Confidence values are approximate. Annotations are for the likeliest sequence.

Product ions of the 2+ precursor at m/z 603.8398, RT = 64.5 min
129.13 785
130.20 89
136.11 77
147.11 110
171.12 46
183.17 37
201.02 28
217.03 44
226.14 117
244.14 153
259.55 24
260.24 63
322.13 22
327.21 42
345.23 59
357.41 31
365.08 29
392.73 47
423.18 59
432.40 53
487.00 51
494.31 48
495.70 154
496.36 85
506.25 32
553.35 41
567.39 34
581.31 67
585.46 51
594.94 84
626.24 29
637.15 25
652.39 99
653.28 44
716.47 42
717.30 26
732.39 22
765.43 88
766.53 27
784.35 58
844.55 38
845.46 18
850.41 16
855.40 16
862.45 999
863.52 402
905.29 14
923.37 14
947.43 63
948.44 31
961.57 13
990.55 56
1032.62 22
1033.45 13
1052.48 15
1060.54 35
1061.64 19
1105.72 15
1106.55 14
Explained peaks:
m/z 129.13: y1-H2O
m/z 136.11: immonium Y
m/z 147.11: y1
m/z 217.03: b2
m/z 260.24: y2
m/z 327.21: b3-H2O
m/z 345.23: b3
m/z 423.18: y3
m/z 494.31: y4
m/z 495.70: y9++
m/z 553.35: y10++
m/z 581.31: y5
m/z 594.94: precursor-H2O++
m/z 626.24: b6
m/z 652.39: y6
m/z 653.28: y6 13C
m/z 765.43: y7
m/z 784.35: b8
m/z 844.55: y8-H2O
m/z 862.45: y8
m/z 863.52: y8 13C
m/z 947.43: b9
m/z 948.44: b9 13C
m/z 990.55: y9
m/z 1032.62: a10
m/z 1060.54: b10
m/z 1061.64: b10 13C
Candidate: TDKPLASAYLK
Match confidence: 99%
Modifications: none; Formula: C55H91N13O17; Theoretical neutral mass: 1205.6656 Da; Share of listed intensity explained: 75%; Cleavages seen: 10 of 10; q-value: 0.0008; Residues the ladder does not order: none

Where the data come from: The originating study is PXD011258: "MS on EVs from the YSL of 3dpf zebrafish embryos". The sample analysed here came from Danio rerio. Recorded for this sample: material: extracellular vesicles. Protease used: trypsin. Recorded with HCD fragmentation (instrument: LTQ Orbitrap). Fragment m/z values are accurate only to about 0.5.